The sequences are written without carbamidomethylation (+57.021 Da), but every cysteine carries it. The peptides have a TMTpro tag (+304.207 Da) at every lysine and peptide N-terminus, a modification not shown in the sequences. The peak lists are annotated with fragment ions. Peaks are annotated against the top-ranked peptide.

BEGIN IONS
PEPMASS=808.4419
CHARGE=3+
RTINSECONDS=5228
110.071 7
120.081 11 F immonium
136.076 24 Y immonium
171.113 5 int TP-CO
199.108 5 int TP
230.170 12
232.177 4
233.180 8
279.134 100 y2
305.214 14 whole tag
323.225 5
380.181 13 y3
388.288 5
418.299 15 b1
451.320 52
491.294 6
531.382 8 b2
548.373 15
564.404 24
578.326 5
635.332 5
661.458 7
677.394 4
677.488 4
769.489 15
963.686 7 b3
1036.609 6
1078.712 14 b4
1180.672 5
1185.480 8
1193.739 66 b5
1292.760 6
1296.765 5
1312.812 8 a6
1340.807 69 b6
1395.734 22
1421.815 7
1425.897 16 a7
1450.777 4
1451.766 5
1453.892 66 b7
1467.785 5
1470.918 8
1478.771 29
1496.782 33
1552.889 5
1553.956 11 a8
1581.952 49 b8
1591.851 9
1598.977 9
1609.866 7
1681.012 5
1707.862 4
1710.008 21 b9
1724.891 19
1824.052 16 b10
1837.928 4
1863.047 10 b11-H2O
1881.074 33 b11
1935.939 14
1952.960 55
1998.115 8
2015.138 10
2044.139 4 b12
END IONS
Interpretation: LIKDDFLQQNGYTPY
Conf.: 0.99
Modified residues: only the fixed ones
Molecular formula: C100[13C]14H173N21[15N]4O32
Theoretical neutral mass: 2422.3030 Da
Intensity explained: 55%
Measured neutral mass: 2422.304 Da
Specificity: one end was not made by the enzyme

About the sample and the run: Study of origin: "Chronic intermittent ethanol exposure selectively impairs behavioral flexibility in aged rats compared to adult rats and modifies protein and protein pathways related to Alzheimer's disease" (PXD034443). organism=Rattus norvegicus. Conditions of this sample: material: hippocampus; time: aged (70 weeks old at start); tmt mix: ethanol gavage and water gavage rats; fraction: 11. Digested with trypsin. Mass spectrometer used: Q Exactive HF.